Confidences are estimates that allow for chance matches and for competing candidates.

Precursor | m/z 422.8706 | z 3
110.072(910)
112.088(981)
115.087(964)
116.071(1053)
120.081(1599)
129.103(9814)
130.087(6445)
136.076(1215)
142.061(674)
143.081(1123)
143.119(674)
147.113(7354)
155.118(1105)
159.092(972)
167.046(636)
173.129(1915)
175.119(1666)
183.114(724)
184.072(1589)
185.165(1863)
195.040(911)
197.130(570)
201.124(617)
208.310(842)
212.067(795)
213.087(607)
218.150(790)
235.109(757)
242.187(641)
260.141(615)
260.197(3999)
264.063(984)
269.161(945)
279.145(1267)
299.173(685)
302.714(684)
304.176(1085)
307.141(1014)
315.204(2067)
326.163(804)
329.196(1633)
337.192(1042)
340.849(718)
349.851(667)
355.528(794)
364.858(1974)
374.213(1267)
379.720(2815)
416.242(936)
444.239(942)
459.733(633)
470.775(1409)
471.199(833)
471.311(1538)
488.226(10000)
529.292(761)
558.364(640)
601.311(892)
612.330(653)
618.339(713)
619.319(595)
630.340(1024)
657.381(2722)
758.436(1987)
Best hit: NNS(+79.97)LTWRPAK
Reliability: 99%
Elemental formula: C52H84N17O18P
Intensity explained: 42%
Backbone bonds with an ion: 6 of 9
Precursor neutral mass: 1265.590 Da
Stretches of unproven order: N1-L4
Identified fragments:
112.088	imm R-NH3
129.103	y1-H2O
130.087	y1-NH3
147.113	y1
159.092	imm W
201.124	y2-NH3
212.067	b2-NH3
218.150	y2
315.204	y3
329.196	y5++
379.720	y6++
444.239	int. TWR
470.775	y8-H3PO4++
471.311	y4
657.381	y5
758.436	y6

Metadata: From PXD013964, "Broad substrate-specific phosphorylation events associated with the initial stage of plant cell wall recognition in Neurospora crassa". Sample source (organism): Neurospora crassa. Experimental condition: strain: FGSC 2489; genotype: wild type; medium: Vogel's salts, pre-grown on 2% sucrose; treatment: D-xylose; dose: 2 mM; time: 2 minute; extract: IMAC phosphopeptide enrichment. Cleavage enzyme: trypsin. Mass spectrometer: Q Exactive.